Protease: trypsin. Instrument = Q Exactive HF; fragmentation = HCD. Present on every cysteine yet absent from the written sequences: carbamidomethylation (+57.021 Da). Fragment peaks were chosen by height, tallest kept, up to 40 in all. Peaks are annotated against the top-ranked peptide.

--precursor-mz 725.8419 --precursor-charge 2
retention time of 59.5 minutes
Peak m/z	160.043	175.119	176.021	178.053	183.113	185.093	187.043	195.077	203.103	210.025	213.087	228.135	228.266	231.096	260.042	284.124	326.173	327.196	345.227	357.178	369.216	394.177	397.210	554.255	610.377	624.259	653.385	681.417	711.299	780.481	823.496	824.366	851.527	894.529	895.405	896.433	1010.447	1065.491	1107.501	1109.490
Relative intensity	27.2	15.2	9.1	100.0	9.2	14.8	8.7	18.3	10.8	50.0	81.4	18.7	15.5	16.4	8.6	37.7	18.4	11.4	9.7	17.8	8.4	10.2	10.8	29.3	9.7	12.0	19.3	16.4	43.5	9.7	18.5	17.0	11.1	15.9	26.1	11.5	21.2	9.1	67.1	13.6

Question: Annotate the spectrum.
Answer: {"y3": 394.18, "y5": 624.26, "y6": 711.30, "y9": 1010.45, "y10": 1107.50, "y10++": 554.26, "b2": 231.10, "b2-H2O": 213.09, "b3-H2O": 326.17, "a2": 203.10, "internal PDA": 284.12, "internal LPDA": 397.21}

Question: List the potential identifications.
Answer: ETLPDALSTECSK
Match confidence: 99%

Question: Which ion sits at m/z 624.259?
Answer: m/z: 624.259 | Ion: y5 | Description: the last 5 residues (TECSK), charge 1+

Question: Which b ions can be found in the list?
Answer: b2.

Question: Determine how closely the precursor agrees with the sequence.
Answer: The calculated value is m/z 725.8401, and the resulting error is +2.4 ppm.

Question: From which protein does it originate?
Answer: Ejaculatory bulb-specific protein 3-like (LOC112452872, A0A6J1PHK7, Temnothorax curvispinosus), residues 62 to 74 (other genes whose proteins hold it: 1).